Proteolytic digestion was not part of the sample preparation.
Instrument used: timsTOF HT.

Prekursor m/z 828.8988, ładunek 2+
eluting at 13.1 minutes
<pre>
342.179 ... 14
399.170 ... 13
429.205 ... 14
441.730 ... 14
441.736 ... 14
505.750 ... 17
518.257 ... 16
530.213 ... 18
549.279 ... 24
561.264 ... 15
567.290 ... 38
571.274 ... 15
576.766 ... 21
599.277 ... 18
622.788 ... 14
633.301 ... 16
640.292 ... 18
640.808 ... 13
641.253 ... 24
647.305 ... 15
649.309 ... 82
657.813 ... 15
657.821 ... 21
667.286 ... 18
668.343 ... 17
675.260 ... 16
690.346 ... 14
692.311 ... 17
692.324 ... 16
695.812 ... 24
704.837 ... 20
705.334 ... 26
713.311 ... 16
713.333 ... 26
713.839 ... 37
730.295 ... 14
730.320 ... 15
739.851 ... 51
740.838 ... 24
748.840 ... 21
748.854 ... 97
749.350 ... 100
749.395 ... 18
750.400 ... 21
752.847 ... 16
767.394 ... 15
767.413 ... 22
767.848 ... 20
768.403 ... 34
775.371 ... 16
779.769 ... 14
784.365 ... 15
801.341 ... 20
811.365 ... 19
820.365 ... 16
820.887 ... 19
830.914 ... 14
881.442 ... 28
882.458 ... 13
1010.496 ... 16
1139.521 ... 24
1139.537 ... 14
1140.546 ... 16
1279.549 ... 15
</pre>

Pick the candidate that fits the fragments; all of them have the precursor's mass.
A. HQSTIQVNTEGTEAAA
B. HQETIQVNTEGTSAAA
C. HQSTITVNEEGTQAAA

(C)

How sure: confident
Fragment ions: y6 (518.26) | y7 +E (647.31) | b5 (567.29) | b6 +T (668.34) | b7 +V (767.41) | b8 +N (881.44) | b9 +E (1010.50) | b9++ (505.75) | b10 +E (1139.54) | b12++ +GT (649.31) | b13++ +Q (713.33) | b14++ +A (748.85) | b15++ +A (784.37) | y4-H2O (342.18) | b5-H2O (549.28) | b7-H2O (749.40) | b10-H2O++ (561.26) | b12-H2O++ (640.29) | b14-H2O++ (739.85) | b15-H2O++ (775.37) | b13++ isotope (713.84) | b14++ isotope (749.35) | b10 isotope (1140.55)